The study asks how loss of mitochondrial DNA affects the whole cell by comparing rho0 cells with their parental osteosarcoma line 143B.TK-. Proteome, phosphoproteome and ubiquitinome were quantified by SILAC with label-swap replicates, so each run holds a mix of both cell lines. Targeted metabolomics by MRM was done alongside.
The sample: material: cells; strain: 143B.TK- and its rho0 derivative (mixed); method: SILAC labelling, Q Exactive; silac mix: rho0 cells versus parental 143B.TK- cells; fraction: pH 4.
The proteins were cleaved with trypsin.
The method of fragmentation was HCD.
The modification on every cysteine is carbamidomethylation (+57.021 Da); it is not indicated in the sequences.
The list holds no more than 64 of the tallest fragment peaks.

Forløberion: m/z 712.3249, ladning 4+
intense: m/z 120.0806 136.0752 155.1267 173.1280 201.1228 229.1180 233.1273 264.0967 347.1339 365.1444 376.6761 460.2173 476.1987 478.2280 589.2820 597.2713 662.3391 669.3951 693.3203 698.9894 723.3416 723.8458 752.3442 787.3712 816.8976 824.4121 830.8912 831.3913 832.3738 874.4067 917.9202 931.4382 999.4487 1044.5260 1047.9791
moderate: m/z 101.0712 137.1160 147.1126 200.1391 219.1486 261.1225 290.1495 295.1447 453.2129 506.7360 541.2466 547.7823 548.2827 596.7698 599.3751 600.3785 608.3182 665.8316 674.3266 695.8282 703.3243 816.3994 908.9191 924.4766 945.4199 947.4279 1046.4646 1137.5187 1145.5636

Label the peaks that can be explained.
608.32 y(9)²⁺, 665.83 y(10)²⁺ +D, 723.34 y(11)²⁺ +D, 787.37 y(12)²⁺ +Q, 830.89 y(13)²⁺ +S, 874.41 y(14)²⁺ +S, 917.92 y(15)²⁺ +S, 999.45 y(16)²⁺ +Y, 1047.98 y(17)²⁺ +P, 698.99 y(17)³⁺, 476.20 b(4), 589.28 b(5) +I, 295.14 b(5)²⁺, 752.34 b(6) +Y, 376.68 b(6)²⁺, 506.74 b(8)²⁺ +PY, 908.92 y(15)-H2O²⁺, 831.39 b(7)-H2O, 541.25 b(9)-H2O²⁺, 101.07 imm Q, 136.08 imm Y, 723.85 y(11)²⁺ isotope

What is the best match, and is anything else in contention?
(carb)-ASHHIYPYSSSQDDEEWLRPVMR
Confidence: 0.99

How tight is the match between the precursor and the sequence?
With a calculated m/z of 712.3292, the error comes to -6.1 ppm.

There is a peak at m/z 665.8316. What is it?
Ion: y(10)²⁺. m/z: 665.8316. Corresponds to the last 10 residues (DEEWLRPVMR), charge 2+.

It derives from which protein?
SWI/SNF complex subunit SMARCC1 (SMARCC1, Q92922), residues 202 to 224.